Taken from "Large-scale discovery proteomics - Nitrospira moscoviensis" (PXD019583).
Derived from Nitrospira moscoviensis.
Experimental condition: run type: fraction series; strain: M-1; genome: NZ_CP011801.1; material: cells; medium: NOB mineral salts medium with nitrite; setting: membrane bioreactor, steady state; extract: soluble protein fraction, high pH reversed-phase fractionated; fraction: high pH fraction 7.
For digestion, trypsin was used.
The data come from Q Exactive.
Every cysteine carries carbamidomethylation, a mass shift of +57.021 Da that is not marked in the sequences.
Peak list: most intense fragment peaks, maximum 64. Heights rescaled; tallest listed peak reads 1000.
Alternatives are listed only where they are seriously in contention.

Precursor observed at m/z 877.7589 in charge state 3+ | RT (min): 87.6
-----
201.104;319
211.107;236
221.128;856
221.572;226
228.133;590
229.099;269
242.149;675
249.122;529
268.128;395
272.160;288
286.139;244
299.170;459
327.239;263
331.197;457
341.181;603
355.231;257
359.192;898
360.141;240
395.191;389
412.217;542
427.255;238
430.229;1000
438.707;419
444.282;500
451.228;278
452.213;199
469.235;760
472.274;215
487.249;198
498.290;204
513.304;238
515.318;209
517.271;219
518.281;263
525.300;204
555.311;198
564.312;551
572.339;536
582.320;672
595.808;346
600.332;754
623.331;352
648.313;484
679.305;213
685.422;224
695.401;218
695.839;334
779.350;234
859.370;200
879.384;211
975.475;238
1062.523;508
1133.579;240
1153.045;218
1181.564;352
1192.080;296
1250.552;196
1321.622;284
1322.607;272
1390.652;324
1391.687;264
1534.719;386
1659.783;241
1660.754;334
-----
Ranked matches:
1. FTPSTLLAEHGGVAGMSVPMMVQDR	good, 90%
Modified residues: none
Chemical formula: C113H183N31O35S3
Calculated monoisotopic mass: 2630.2655 Da
Intensity explained: 27%
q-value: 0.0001
Protein's organism: Nitrospira moscoviensis
Peak labels:
221.13	a2
228.13	internal-GVA
249.12	b2
268.13	internal-TPS-18
286.14	internal-TPS
360.14	internal-PMM
427.26	internal-LLAE
438.71	y7^2+
451.23	internal-LAEH
517.27	y4
648.31	y5
779.35	y6
859.37	y7-17
975.48	y8
1192.08	y23^2+
1250.55	y11
1321.62	y12
1534.72	y15